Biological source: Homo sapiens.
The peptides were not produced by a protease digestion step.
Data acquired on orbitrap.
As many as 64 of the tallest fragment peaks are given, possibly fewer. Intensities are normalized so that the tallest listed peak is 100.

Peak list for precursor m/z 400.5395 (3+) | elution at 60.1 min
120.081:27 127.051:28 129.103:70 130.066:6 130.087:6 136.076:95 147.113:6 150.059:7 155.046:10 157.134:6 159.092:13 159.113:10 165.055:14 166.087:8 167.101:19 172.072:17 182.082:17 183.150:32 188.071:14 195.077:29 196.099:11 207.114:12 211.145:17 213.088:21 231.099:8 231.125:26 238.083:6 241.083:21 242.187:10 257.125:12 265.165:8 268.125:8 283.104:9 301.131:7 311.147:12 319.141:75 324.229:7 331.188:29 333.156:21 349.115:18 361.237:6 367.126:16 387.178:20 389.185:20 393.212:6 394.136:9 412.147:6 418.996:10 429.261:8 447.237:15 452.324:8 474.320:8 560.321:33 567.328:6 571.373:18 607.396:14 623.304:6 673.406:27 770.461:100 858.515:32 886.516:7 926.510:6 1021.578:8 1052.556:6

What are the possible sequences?
EEGNPLLKHY, probability 99%

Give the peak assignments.
- y6, 770.461
- immonium Y, 136.076
- y2, 319.141
- y4, 560.321
- y5, 673.406
- b2-18, 241.083
- y1, 182.082
- y3, 447.237
- a2, 231.099
- int PLLK, 452.324
- int PLL, 324.229
- y2-18, 301.131
- b4-18, 412.147
- y9-18, 1052.556

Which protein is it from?
Neutral amino acid transporter B(0) (SLC1A5, Q15758), residues 515 to 524.

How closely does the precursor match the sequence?
Calculated m/z 400.5400 implies an error of -1.3 ppm.

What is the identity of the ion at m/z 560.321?
The peak at m/z 560.321 comes from y4, that is, the last 4 residues (LKHY), charge 1+.

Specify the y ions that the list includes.
y1, y2, y3, y4, y5 and y6.